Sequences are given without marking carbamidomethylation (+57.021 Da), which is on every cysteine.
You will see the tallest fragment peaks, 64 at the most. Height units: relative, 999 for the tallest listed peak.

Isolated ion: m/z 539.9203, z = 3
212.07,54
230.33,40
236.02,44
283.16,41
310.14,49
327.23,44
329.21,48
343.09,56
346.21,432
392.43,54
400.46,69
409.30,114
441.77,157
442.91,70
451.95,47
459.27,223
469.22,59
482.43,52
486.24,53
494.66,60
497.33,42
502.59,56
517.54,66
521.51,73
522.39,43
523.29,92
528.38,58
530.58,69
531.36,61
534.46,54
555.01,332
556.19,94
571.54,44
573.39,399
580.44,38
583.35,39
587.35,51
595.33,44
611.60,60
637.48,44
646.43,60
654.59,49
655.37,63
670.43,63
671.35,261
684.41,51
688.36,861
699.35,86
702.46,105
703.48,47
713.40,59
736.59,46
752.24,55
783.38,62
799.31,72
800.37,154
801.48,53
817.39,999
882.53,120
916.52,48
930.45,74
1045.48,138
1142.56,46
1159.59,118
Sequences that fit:
* NGKGETDDIDNLGNR (99%)
Intensity explained: 62%
Cleavages seen: 8 of 14
Neutral mass: 1616.739 Da
Labelled peaks:
m/z 817.39: b8
m/z 688.36: y6
m/z 346.21: y3
m/z 573.39: y5
m/z 671.35: y6-NH3
m/z 459.27: y4
m/z 800.37: b8-NH3
m/z 1045.48: b10
m/z 1159.59: b11
m/z 409.30: b8(2+)
m/z 702.46: b7
m/z 523.29: b10(2+)
m/z 930.45: b9
m/z 799.31: b8-H2O
m/z 670.43: y6-H2O
m/z 469.22: b5-NH3
m/z 486.24: b5
m/z 587.35: b6
m/z 916.52: y8
m/z 703.48: b7 isotope
m/z 283.16: b3-NH3
m/z 580.44: b11(2+)

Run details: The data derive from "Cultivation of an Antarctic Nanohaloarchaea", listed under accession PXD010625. Experimental condition: run type: fraction series; organism: Candidatus Nanohaloarchaeum antarcticus with Halorubrum lacusprofundi (enrichment co-culture); material: cells (whole cell protein extract); extract: SDS-PAGE gel slice, in-gel trypsin digest; fraction: gel slice 175-315 kDa. The proteins were cleaved with trypsin. Data acquired on Orbitrap Fusion Lumos. Fragment masses are of low resolution, good to about 0.5 m/z.